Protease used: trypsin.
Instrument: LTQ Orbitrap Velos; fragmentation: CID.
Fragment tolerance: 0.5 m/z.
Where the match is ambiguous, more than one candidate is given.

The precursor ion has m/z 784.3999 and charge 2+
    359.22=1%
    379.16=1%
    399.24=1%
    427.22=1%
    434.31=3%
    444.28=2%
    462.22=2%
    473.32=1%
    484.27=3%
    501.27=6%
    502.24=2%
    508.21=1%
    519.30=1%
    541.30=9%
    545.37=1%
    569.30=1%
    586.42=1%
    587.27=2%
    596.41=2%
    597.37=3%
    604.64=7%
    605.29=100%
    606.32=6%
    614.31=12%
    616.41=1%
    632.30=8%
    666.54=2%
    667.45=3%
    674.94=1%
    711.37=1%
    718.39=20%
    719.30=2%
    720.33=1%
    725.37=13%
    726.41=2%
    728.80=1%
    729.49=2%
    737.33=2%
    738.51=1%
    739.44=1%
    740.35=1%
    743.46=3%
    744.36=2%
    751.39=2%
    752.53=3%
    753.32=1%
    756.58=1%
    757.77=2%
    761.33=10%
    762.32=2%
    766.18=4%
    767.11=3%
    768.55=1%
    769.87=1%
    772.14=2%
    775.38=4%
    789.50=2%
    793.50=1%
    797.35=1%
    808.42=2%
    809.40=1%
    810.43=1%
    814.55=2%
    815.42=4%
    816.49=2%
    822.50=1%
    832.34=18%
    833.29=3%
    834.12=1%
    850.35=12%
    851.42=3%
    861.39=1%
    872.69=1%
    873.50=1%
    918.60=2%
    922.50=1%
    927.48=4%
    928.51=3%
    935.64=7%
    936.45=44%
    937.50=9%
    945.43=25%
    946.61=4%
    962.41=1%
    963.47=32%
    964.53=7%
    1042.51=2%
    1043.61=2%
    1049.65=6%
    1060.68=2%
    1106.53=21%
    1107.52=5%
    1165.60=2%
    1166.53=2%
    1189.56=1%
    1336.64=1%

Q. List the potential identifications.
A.
#1 SFGGIGIFAIPEM[Oxidation]GR, probability 0.99

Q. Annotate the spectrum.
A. 434.31: a_5, 444.28: b_5-H2O, 462.22: b_5, 501.27: b_6-H2O, 502.24: b_6-H2O iso1, 605.29: y_5, 606.32: y_5 iso1, 614.31: b_7-H2O, 632.30: b_7, 667.45: y_13²⁺, 718.39: y_6, 719.30: y_6 iso1, 751.39: a_8, 761.33: b_8-H2O, 762.32: b_8-H2O iso1, 775.38: precursor-H2O²⁺, 832.34: b_9-H2O, 833.29: b_9-H2O iso1, 850.35: b_9, 851.42: b_9 iso1, 936.45: y_8, 937.50: y_8 iso1, 945.43: b_10-H2O, 946.61: b_10-H2O iso1, 963.47: b_10, 964.53: b_10 iso1, 1042.51: b_11-H2O, 1049.65: y_9, 1106.53: y_10, 1107.52: y_10 iso1